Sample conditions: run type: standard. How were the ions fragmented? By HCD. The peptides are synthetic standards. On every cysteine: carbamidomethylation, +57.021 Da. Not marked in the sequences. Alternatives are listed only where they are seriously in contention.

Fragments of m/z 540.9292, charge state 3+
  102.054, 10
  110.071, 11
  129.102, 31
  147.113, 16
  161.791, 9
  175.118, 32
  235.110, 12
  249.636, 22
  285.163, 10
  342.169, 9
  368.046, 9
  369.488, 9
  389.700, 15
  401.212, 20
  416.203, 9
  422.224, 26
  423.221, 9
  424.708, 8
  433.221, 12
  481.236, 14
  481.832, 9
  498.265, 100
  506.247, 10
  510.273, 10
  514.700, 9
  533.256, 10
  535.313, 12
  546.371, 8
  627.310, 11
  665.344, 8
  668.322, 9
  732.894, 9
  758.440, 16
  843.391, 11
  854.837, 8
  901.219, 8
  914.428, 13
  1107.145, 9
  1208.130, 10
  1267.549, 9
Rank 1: QRHLENSEEPPER, probability 0.99
Modified residues: none
Chemical formula: C66H105N23O25
Cleavages seen: 9 of 12
Neutral mass: 1619.766 Da
Identified fragments:
y4	498.265
y1	175.118
b3	422.224
y4^2+	249.636
y3	401.212
b6^2+	389.700
y4-17	481.236
b4	535.313
b7^2+	433.221
y7	843.391
y5	627.310
imm. H	110.071
b2	285.163
imm. E	102.054
b7-17^2+	424.708